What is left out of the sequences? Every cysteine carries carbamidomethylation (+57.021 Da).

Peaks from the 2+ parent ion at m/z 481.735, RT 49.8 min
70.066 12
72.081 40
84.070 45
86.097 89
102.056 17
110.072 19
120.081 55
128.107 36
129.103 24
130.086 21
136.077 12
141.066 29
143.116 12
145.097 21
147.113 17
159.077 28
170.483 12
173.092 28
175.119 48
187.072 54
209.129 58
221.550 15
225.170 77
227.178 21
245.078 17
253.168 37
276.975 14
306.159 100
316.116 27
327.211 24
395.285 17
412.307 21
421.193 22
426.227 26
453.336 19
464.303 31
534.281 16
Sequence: ADEIIDMR (99%)
Monoisotopic mass: 961.4539 Da
Protein match: ABC transporter, ATP-binding protein (SP_1987, A0A0H2URQ2)
Precursor neutral mass: 961.455 Da
Explained peaks: 306.159 -> y2, 86.097 -> immonium L/I, 187.072 -> b2, 175.119 -> y1, 159.077 -> a2, 316.116 -> b3, 421.193 -> y3, 102.056 -> immonium E, 534.281 -> y4

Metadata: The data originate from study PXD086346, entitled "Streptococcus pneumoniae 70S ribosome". Sample from Streptococcus pneumoniae TIGR4. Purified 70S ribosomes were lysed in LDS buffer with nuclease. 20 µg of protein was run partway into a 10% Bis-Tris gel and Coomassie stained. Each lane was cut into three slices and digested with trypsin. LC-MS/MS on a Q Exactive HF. The sample: strain: TIGR4; material: purified 70S ribosome; extract: in-gel trypsin digest, three gel slices. The proteins underwent trypsin digestion. Acquisition instrument: Q Exactive HF.